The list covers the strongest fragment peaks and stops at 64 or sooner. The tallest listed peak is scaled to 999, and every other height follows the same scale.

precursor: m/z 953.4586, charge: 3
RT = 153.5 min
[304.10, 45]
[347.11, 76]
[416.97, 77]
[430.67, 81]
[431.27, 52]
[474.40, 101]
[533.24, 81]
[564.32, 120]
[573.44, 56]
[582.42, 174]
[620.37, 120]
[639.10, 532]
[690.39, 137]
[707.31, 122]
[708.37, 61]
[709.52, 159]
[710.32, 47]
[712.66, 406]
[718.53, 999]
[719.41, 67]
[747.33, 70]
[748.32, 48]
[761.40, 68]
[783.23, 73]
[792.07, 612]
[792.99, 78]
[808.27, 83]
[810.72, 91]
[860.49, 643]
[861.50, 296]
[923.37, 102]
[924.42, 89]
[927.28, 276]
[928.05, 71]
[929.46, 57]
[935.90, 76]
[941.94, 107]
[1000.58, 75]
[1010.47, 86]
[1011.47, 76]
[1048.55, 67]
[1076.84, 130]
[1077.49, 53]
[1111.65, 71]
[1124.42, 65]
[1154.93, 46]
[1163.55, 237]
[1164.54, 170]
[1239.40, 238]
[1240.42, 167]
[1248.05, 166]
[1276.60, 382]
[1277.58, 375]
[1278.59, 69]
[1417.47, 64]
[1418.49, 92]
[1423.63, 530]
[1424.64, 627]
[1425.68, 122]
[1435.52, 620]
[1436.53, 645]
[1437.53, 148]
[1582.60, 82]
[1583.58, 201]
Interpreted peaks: {"y3 +DGR": 347.11, "y5 +SV": 533.24, "y7 +SS": 707.31, "y8 +T": 808.27, "y9 +D": 923.37, "y10 +S": 1010.47, "y11 +N": 1124.42, "y12 +D": 1239.40, "y14 +PV": 1435.52, "y14(2+)": 718.53, "y15 +F": 1582.60, "y15(2+)": 792.07, "b4": 690.39, "b5 +G": 747.33, "b6 +I": 860.49, "b6(2+)": 430.67, "b7(2+) +S": 474.40, "b8 +T": 1048.55, "b9 +D": 1163.55, "b9(2+)": 582.42, "b10 +I": 1276.60, "b11 +F": 1423.63, "b13(2+) +PV": 810.72, "y14-H2O": 1417.47, "y14-NH3": 1418.49, "b7-H2O": 929.46, "y12(2+) or y6": 620.37, "b22-H2O(2+) or b22-NH3(2+)": 1248.05, "y7 iso1": 708.37, "b6 iso1": 861.50, "b9 iso1": 1164.54, "y12 iso1": 1240.42, "b10 iso1": 1277.58, "y14 iso1": 1436.53}
Likeliest peptide: (tmt)-AELM(ox)GISTDIFPVDNSDTSSSVDGR
Estimated probability: 99%
Also possible: none
Modified residues: a TMT 6/10/11-plex tag on the N-terminus and oxidation on M4 | Theoretical neutral mass: 2857.3490 Da | Precursor error: +1.7 ppm

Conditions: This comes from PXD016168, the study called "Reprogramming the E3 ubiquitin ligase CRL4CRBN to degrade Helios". The material is from Homo sapiens. Experimental condition: run type: fraction series; strain: Jurkat; material: cells; health: T-cell acute lymphoblastic leukemia cell line; time: 4 hours; tmt channels: vehicle (DMSO) x3, ALV1 1 µM, ALV2 1 µM; fraction: 6. The sample was digested using trypsin. Mass spectrometer: Orbitrap Fusion Lumos. Fragmentation method: CID. Fragment m/z values are accurate only to about 0.5.